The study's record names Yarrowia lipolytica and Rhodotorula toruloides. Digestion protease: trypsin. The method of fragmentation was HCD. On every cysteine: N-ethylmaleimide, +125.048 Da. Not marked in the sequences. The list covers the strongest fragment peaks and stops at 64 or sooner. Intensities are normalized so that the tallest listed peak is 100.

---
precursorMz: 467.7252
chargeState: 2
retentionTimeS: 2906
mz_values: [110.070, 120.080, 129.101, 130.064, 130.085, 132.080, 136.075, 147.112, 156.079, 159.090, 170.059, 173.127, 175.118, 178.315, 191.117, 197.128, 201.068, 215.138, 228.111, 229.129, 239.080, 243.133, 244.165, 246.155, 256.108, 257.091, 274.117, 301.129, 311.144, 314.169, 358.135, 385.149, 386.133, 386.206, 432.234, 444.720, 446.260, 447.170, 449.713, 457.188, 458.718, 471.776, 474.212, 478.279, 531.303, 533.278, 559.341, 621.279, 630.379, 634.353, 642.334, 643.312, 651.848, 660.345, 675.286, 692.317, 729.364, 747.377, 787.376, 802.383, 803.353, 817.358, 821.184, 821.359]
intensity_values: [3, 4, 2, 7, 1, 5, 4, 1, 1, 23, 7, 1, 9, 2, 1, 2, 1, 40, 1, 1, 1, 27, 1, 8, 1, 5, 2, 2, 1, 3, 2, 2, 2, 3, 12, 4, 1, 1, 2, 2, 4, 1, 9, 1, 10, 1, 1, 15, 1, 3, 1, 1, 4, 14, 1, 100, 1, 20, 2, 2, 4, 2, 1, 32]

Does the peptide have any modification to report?
No modification to report.

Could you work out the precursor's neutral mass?
933.436 Da, calculated as (m/z − 1.00728) × 2.

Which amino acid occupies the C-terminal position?
Arginine, written R.

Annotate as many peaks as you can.
y1 175.118, y2 246.155, y3 474.212, y4 621.279, y4++ 311.144, y5 692.317, y6 821.359, b2 243.133, b3 314.169, y2-NH3 229.129, y3-NH3 457.188, y5-NH3 675.286, y6-H2O 803.353, a2 215.138, precursor-H2O++ 458.718, int. AFC 447.170, Imm-F 120.080

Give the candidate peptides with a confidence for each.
{"LEAFCAR": "almost certain"}
Another precursor seems to contribute: WSEVWAR, 2+, precursor 467.23. Ions: b2 274.117, y3 432.234, y4 531.303, y5 660.345, y6 747.377